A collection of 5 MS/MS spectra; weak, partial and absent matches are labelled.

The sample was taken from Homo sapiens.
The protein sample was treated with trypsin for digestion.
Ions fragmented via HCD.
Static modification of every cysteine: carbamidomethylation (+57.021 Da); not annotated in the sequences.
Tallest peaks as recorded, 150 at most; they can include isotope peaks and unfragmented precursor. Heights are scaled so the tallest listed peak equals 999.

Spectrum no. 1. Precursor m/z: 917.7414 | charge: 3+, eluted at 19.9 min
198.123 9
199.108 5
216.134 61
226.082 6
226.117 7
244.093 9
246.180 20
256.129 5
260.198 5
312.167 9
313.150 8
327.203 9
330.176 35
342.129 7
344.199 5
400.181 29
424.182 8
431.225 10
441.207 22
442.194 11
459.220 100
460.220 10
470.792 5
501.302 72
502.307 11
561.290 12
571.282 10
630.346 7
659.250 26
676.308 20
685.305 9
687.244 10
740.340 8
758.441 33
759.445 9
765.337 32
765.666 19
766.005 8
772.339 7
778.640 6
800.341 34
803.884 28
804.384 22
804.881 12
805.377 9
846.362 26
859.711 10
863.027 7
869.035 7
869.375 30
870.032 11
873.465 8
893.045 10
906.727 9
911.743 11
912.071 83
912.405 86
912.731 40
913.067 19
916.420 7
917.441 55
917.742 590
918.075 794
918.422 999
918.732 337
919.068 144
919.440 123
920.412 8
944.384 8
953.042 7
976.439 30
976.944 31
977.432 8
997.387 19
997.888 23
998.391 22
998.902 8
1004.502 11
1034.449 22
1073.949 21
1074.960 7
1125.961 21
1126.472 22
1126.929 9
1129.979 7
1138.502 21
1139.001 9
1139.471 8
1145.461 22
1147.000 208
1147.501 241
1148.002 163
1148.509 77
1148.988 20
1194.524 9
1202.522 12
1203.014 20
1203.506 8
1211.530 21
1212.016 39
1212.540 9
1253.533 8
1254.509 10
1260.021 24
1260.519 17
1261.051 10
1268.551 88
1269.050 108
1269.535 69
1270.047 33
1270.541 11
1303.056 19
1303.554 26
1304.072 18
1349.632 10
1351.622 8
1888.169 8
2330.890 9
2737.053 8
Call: SKNEPEDTEDKEGCQMDKEPSAVK
How sure: 99%
Fragment annotation: 246.180 y2 +VK | 501.302 y5 +PSA | 630.346 y6 +E | 758.441 y7 +K | 873.465 y8 +D | 1004.502 y9 +M | 1349.632 y12 +GCQ | 803.884 y14^2 +KE | 976.439 y17^2 +TED | 1147.000 y20^2 +PED | 1211.530 y21^2 +E | 1268.551 y22^2 +N | 216.134 b2 +SK | 330.176 b3 +N | 459.220 b4 +E | 685.305 b6 +PE | 800.341 b7 +D | 1145.461 b10 +TED | 997.387 b17^2 | 1125.961 b19^2 +KE | 1253.533 b22^2 +PSA | 1303.056 b23^2 +V | 1138.502 y20-NH3^2 | 1202.522 y21-H2O^2 | 1203.014 y21-NH3^2 | 1260.021 y22-NH3^2 | 198.123 b2-H2O | 199.108 b2-NH3 | 312.167 b3-H2O | 313.150 b3-NH3 | 441.207 b4-H2O | 442.194 b4-NH3 | 431.225 a4 | 911.743 p-H2O^3 | 912.071 p-NH3^3 | 917.742 p^3 | 226.082 NE-H2O internal | 244.093 NE internal | 256.129 PSA internal | 342.129 PED internal | 687.244 PEDTED internal | 460.220 b4 isotope | 502.307 y5 isotope | 759.445 y7 isotope | 804.384 y14^2 isotope | 804.881 y14^2 2nd isotope | 805.377 y14^2 3rd isotope | 912.405 p-NH3^3 isotope | 918.075 p^3 isotope | 976.944 y17^2 isotope | 997.888 b17^2 isotope | 998.391 b17^2 2nd isotope | 1126.472 b19^2 isotope | 1139.001 y20-NH3^2 isotope | 1147.501 y20^2 isotope | 1148.002 y20^2 2nd isotope | 1148.509 y20^2 3rd isotope | 1203.506 y21-NH3^2 isotope | 1260.519 y22-NH3^2 isotope | 1269.050 y22^2 isotope | 1303.554 b23^2 isotope

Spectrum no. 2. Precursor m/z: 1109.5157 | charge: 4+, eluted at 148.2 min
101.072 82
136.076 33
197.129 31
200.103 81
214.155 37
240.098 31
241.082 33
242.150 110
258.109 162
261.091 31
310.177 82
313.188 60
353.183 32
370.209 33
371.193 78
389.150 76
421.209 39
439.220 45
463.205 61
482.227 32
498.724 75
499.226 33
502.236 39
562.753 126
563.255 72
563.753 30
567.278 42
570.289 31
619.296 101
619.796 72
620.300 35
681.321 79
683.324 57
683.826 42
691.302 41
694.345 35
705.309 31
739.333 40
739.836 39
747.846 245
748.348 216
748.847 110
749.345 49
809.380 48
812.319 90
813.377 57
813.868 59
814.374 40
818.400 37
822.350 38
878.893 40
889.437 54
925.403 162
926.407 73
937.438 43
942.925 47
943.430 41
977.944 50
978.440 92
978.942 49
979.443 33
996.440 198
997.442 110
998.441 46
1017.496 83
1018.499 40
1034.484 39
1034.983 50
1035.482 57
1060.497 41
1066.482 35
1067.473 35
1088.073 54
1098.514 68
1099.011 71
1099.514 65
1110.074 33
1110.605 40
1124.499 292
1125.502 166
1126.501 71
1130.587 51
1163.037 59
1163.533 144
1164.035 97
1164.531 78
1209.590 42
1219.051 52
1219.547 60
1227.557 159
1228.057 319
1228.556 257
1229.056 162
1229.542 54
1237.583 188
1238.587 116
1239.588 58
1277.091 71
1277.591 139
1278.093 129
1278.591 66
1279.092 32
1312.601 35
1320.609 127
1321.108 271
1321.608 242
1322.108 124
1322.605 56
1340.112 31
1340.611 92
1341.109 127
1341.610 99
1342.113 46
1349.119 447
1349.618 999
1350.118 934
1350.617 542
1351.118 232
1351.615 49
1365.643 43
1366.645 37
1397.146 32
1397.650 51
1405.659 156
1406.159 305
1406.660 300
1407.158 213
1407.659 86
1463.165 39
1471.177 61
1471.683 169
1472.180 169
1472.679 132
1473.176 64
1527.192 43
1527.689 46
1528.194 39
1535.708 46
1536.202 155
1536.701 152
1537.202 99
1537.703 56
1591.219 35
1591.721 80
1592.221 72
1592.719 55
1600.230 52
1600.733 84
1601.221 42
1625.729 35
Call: GRYCM[Oxidation]QLAQIQEMIGSVEEQLAQLRCEMEQQNQEYK
How sure: 99%
Fragment annotation: 310.177 y2 +YK | 439.220 y3 +E | 567.278 y4 +Q | 681.321 y5 +N | 809.380 y6 +Q | 937.438 y7 +Q | 1066.482 y8 +E | 977.944 y15^2 | 1034.484 y16^2 +L | 1098.514 y17^2 +Q | 1163.037 y18^2 +E | 1227.557 y19^2 +E | 1277.091 y20^2 +V | 1320.609 y21^2 +S | 1349.119 y22^2 +G | 1405.659 y23^2 +I | 1471.177 y24^2 +M | 1535.708 y25^2 +E | 812.319 b6 | 925.403 b7 +L | 463.205 b7^2 | 996.440 b8 +A | 498.724 b8^2 | 1124.499 b9 +Q | 562.753 b9^2 | 1237.583 b10 +I | 619.296 b10^2 | 1365.643 b11 +Q | 683.324 b11^2 | 747.846 b12^2 +E | 1625.729 b13 +M | 421.209 y3-H2O | 1219.051 y19-NH3^2 | 1340.112 y22-H2O^2 | 1527.192 y25-NH3^2 | 1591.219 y26-NH3^2 | 1060.497 b9-CH4SO | 739.333 b12-NH3^2 | 1209.590 a10 | 200.103 AQ internal | 214.155 QL-CO internal | 240.098 QE-H2O internal | 242.150 QL internal | 258.109 QE internal | 261.091 EM internal | 313.188 QLA internal | 353.183 IQE-H2O internal | 370.209 QIQ internal | 371.193 IQE internal | 389.150 QEM internal | 499.226 QQNQ internal | 502.236 IQEM internal | 101.072 Q immonium | 136.076 Y immonium | 563.255 b9^2 isotope | 563.753 b9^2 2nd isotope | 619.796 b10^2 isotope | 620.300 b10^2 2nd isotope | 683.826 b11^2 isotope | 739.836 b12-NH3^2 isotope | 748.348 b12^2 isotope | 748.847 b12^2 2nd isotope | 749.345 b12^2 3rd isotope | 926.407 b7 isotope | 978.440 y15^2 isotope | 978.942 y15^2 2nd isotope | 979.443 y15^2 3rd isotope | 997.442 b8 isotope | 998.441 b8 2nd isotope | 1034.983 y16^2 isotope | 1035.482 y16^2 2nd isotope | 1099.011 y17^2 isotope | 1099.514 y17^2 2nd isotope | 1125.502 b9 isotope | 1126.501 b9 2nd isotope | 1163.533 y18^2 isotope | 1164.035 y18^2 2nd isotope | 1164.531 y18^2 3rd isotope | 1219.547 y19-NH3^2 isotope | 1228.057 y19^2 isotope | 1228.556 y19^2 2nd isotope | 1229.056 y19^2 3rd isotope | 1238.587 b10 isotope | 1239.588 b10 2nd isotope | 1277.591 y20^2 isotope | 1278.093 y20^2 2nd isotope | 1278.591 y20^2 3rd isotope | 1321.108 y21^2 isotope | 1321.608 y21^2 2nd isotope | 1322.108 y21^2 3rd isotope | 1340.611 y22-H2O^2 isotope | 1341.109 y22-H2O^2 2nd isotope | 1341.610 y22-H2O^2 3rd isotope | 1349.618 y22^2 isotope | 1350.118 y22^2 2nd isotope | 1350.617 y22^2 3rd isotope | 1366.645 b11 isotope | 1406.159 y23^2 isotope | 1406.660 y23^2 2nd isotope | 1407.158 y23^2 3rd isotope | 1471.683 y24^2 isotope | 1472.180 y24^2 2nd isotope | 1472.679 y24^2 3rd isotope | 1527.689 y25-NH3^2 isotope | 1528.194 y25-NH3^2 2nd isotope | 1536.202 y25^2 isotope | 1536.701 y25^2 2nd isotope | 1537.202 y25^2 3rd isotope | 1591.721 y26-NH3^2 isotope | 1592.221 y26-NH3^2 2nd isotope | 1592.719 y26-NH3^2 3rd isotope

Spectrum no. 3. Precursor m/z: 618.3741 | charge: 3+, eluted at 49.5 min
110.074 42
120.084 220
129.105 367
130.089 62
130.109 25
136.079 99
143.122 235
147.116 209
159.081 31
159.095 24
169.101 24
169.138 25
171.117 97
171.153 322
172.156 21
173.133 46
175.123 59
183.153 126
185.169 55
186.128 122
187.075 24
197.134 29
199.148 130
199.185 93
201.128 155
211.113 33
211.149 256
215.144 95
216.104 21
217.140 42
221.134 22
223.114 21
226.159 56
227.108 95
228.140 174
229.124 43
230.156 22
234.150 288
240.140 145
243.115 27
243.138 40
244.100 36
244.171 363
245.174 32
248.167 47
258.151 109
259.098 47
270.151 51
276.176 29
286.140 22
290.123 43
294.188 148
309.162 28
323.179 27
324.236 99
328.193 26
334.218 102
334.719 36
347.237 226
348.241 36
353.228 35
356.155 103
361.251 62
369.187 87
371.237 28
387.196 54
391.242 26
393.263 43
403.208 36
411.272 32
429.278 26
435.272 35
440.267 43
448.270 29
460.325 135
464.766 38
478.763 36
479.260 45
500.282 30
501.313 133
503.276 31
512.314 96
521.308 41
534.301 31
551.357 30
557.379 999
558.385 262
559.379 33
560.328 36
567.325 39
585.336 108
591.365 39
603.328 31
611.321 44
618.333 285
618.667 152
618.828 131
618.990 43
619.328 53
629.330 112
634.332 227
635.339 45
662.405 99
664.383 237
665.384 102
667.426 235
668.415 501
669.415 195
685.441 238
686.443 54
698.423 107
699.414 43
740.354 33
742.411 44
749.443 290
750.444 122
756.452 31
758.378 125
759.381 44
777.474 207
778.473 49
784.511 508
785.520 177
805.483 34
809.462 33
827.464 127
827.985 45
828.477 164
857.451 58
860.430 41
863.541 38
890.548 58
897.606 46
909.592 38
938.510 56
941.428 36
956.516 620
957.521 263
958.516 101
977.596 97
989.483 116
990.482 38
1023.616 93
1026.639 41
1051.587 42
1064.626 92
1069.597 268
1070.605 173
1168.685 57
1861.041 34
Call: AKKKELEEIVQPIISK
How sure: 60%
Not ruled out: something unlisted 40%
Fragment annotation: 1026.639 y9 | 1168.685 b10 | 667.426 y6-H2O

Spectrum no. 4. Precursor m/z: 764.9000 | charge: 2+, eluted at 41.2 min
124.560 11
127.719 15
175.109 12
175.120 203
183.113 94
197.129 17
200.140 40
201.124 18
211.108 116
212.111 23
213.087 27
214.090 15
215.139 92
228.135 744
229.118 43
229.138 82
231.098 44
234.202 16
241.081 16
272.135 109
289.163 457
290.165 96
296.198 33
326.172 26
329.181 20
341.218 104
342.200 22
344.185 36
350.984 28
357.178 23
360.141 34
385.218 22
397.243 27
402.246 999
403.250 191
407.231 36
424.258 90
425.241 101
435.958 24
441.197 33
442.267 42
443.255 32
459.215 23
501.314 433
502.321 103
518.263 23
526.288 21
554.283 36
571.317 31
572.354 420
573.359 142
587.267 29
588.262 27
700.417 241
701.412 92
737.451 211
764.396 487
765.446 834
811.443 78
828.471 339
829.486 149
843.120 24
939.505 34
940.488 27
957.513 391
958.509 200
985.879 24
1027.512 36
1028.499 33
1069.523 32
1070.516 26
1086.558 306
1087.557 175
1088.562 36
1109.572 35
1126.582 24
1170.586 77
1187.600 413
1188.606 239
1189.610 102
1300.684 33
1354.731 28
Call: LNITEEQQAVLNR as its M+1 isotope
How sure: 85%
Not ruled out: something unlisted 15%
Fragment annotation: 175.120 y1 +R | 289.163 y2 +N | 402.246 y3 +L | 501.314 y4 +V | 572.354 y5 +A | 700.417 y6 +Q | 828.471 y7 +Q | 957.513 y8 +E | 1086.558 y9 +E | 1187.600 y10 +T | 1300.684 y11 +I | 228.135 b2 +LN | 341.218 b3 +I | 442.267 b4 +T | 571.317 b5 +E | 1027.512 b9 | 1126.582 b10 +V | 272.135 y2-NH3 | 385.218 y3-NH3 | 342.200 y6-NH3^2 | 811.443 y7-NH3 | 939.505 y8-H2O | 940.488 y8-NH3 | 1069.523 y9-NH3 | 1170.586 y10-NH3 | 211.108 b2-NH3 | 424.258 b4-H2O | 425.241 b4-NH3 | 554.283 b5-NH3 | 200.140 a2 | 197.129 IT-H2O internal | 213.087 TE-H2O internal | 215.139 IT internal | 231.098 TE internal | 326.172 ITE-H2O internal | 329.181 NIT internal | 344.185 ITE internal | 360.141 TEE internal | 212.111 b2-NH3 isotope | 229.138 b2 isotope | 290.165 y2 isotope | 403.250 y3 isotope | 502.321 y4 isotope | 573.359 y5 isotope | 958.509 y8 isotope | 1087.557 y9 isotope | 1088.562 y9 2nd isotope | 1188.606 y10 isotope | 1189.610 y10 2nd isotope

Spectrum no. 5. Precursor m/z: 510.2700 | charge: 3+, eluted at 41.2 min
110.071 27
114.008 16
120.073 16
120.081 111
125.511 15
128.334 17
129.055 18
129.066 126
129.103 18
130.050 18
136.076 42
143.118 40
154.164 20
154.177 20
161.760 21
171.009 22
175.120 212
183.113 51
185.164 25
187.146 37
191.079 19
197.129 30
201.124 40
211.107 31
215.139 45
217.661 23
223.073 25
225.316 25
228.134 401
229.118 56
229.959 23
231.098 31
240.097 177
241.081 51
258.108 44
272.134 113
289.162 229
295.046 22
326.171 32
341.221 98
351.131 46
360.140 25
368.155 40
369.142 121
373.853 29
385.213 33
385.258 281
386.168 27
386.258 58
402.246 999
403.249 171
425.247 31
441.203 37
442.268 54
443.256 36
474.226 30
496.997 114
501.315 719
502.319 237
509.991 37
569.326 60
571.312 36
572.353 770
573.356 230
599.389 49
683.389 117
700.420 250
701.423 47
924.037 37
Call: LNITEEQ[Deamidated]QAVLNR
How sure: 95%
Fragment annotation: 175.120 y1 +R | 289.162 y2 +N | 402.246 y3 +L | 501.315 y4 +V | 572.353 y5 +A | 700.420 y6 +Q | 228.134 b2 +LN | 341.221 b3 +I | 442.268 b4 +T | 571.312 b5 +E | 272.134 y2-NH3 | 683.389 y6-NH3 | 211.107 b2-NH3 | 425.247 b4-NH3 | 187.146 IT-CO internal | 197.129 IT-H2O internal | 215.139 IT internal | 231.098 TE internal | 258.108 Q[Deamidated]Q internal | 360.140 TEE internal | 403.249 y3 isotope | 502.319 y4 isotope | 573.356 y5 isotope | 701.423 y6 isotope